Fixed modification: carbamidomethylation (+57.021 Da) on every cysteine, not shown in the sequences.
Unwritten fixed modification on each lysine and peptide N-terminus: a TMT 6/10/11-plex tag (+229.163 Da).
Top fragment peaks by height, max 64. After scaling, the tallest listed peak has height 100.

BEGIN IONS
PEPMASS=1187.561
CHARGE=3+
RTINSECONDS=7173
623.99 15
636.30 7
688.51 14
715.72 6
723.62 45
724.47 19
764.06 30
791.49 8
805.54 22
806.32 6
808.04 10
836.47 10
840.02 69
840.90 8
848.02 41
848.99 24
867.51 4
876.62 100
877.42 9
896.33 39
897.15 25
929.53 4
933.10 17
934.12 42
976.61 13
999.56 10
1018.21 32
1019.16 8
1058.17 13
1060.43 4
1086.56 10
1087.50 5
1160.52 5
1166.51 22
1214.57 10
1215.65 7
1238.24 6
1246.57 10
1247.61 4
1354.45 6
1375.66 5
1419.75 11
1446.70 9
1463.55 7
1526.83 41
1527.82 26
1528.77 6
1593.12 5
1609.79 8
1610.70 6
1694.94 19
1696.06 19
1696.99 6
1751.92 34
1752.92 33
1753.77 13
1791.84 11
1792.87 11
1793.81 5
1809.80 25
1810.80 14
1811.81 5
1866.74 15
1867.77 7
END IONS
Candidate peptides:
- NSM(ox)HVDMADEAYSIGPAPSQQSYLSMEK	85%
- NSMHVDM(ox)ADEAYSIGPAPSQQSYLSMEK	15%
Localization is not certain.
Modified residues: oxidation on M3
Formula: C146[13C]8H240N36[15N]2O52S3
From protein: Methylcrotonoyl-CoA carboxylase subunit alpha, mitochondrial (MCCC1, Q96RQ3)
Measured neutral mass: 3559.661 Da
Explained peaks for the first candidate: 623.99 (b9++) | 636.30 (y3) | 688.51 (b10++) | 723.62 (y4 or b11++) | 764.06 (y11++) | 805.54 (b12++) | 836.47 (y5) | 848.02 (y13++) | 867.51 (y14-H2O++) | 876.62 (y14++) | 929.53 (b6) | 933.10 (y15++) | 934.12 (b15++) | 976.61 (y16++) | 999.56 (y6) | 1018.21 (b17++) | 1060.43 (b7) | 1086.56 (y7) | 1087.50 (y7 iso1) | 1214.57 (y8) | 1238.24 (b21++) | 1246.57 (b9) | 1247.61 (b9 iso1) | 1375.66 (b10) | 1419.75 (b24++) | 1446.70 (b11) | 1526.83 (y11) | 1527.82 (y11 iso1) | 1593.12 (b27++) | 1609.79 (b12) | 1610.70 (b12 iso1) | 1694.94 (y13) | 1696.06 (y13 iso1) | 1751.92 (y14) | 1752.92 (y14 iso1) | 1791.84 (b14-H2O) | 1792.87 (b14-H2O iso1) | 1809.80 (b14) | 1810.80 (b14 iso1) | 1866.74 (b15) | 1867.77 (b15 iso1)

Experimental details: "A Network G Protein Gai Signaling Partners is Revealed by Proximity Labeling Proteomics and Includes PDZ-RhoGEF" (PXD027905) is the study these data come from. The sample under study is from Homo sapiens. Digestion was done with trypsin. Peptides were fragmented with CID and the spectra were recorded on Orbitrap Fusion. MS2 resolution: low (0.5 m/z tolerance).